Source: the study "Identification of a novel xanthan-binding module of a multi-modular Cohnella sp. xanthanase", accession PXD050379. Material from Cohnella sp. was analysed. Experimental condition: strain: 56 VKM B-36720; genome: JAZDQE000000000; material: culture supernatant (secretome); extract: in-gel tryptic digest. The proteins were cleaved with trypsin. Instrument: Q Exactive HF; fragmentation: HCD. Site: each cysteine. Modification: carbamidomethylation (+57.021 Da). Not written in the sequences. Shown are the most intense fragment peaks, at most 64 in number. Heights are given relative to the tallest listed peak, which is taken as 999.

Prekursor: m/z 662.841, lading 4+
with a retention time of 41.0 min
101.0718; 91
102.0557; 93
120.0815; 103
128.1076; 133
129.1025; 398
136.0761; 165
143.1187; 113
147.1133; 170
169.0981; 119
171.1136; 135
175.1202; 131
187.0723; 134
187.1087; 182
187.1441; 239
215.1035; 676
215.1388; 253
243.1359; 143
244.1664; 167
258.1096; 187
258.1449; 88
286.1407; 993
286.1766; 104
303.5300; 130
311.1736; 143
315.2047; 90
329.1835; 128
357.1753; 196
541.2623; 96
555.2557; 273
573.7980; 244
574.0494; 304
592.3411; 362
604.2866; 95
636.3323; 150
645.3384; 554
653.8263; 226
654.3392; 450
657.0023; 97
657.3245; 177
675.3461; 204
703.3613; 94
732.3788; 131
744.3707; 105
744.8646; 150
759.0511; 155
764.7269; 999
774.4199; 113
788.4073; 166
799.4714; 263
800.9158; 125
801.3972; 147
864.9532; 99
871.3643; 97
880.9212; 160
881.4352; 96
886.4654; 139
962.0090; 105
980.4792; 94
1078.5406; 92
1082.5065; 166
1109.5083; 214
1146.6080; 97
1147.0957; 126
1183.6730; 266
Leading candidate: VDAAPGQSPHVNYEPSSLGGLKEAPK (probable, 90%)
Modified residues: none | Formula: C116H182N32O39 | Calculated monoisotopic mass: 2647.3242 Da | Cleavages seen: 10 of 25 | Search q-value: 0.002 | Protein match: Catalase (KB449_27805, A0ABT6TPJ9) | Precursor neutral mass: 2647.335 Da | Peptide ends: one end was not made by the enzyme | Stretches of unproven order: V1-D2, G6-S8, P9-E14, P15-L18, G19-E23
Marked peaks:
101.0718; 91 = imm(Q)
102.0557; 93 = imm(E)
120.0815; 103 = none
128.1076; 133 = none
129.1025; 398 = y1-H2O
136.0761; 165 = imm(Y)
143.1187; 113 = none
147.1133; 170 = y1
169.0981; 119 = none
171.1136; 135 = none
175.1202; 131 = none
187.0723; 134 = none
187.1087; 182 = a2
187.1441; 239 = none
215.1035; 676 = b2
215.1388; 253 = none
243.1359; 143 = none
244.1664; 167 = y2
258.1096; 187 = internal DAA
258.1449; 88 = a3
286.1407; 993 = b3
286.1766; 104 = none
303.5300; 130 = none
311.1736; 143 = none
315.2047; 90 = y3
329.1835; 128 = a4
357.1753; 196 = b4
541.2623; 96 = none
555.2557; 273 = none
573.7980; 244 = none
574.0494; 304 = none
592.3411; 362 = y12 2+
604.2866; 95 = internal PGQSPH
636.3323; 150 = none
645.3384; 554 = none
653.8263; 226 = none
654.3392; 450 = none
657.0023; 97 = none
657.3245; 177 = none
675.3461; 204 = none
703.3613; 94 = none
732.3788; 131 = y21 3+
744.3707; 105 = none
744.8646; 150 = none
759.0511; 155 = none
764.7269; 999 = y22 3+
774.4199; 113 = none
788.4073; 166 = y23 3+
799.4714; 263 = y8
800.9158; 125 = none
801.3972; 147 = none
864.9532; 99 = none
871.3643; 97 = none
880.9212; 160 = none
881.4352; 96 = none
886.4654; 139 = none
962.0090; 105 = y18 2+
980.4792; 94 = none
1078.5406; 92 = none
1082.5065; 166 = none
1109.5083; 214 = none
1146.6080; 97 = none
1147.0957; 126 = none
1183.6730; 266 = y12